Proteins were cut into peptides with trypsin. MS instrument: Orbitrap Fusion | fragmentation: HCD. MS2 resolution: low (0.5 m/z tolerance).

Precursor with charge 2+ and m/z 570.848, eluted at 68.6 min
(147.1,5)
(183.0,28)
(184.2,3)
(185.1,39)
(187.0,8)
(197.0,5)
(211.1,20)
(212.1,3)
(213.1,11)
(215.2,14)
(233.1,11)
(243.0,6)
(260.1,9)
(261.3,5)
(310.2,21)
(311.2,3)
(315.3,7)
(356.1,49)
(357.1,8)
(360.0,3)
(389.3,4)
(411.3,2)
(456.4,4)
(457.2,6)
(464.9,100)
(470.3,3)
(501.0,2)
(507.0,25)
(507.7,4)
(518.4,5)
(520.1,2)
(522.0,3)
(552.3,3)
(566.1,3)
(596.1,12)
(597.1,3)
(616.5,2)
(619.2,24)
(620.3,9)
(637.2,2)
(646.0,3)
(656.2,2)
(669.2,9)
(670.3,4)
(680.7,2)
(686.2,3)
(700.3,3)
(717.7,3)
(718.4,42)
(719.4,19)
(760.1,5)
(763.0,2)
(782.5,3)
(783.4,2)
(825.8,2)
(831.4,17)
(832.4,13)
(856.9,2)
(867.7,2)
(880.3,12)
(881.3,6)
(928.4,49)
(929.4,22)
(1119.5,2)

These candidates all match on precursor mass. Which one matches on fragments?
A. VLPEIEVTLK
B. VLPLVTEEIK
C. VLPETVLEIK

B
Number of matched b and y ions: 9 for A, 14 for B and 9 for C.

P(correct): 0.99
Peaks accounted for: 147.1 = y1 | 185.1 = a2 | 213.1 = b2 | 243.0 = y2-NH3 | 260.1 = y2 | 310.2 = b3 | 389.3 = y3 | 464.9 = y8²⁺ | 619.2 = y5 | 620.3 = y5 isotope | 700.3 = y6-H2O | 718.4 = y6 | 719.4 = y6 isotope | 831.4 = y7 | 928.4 = y8 | 929.4 = y8 isotope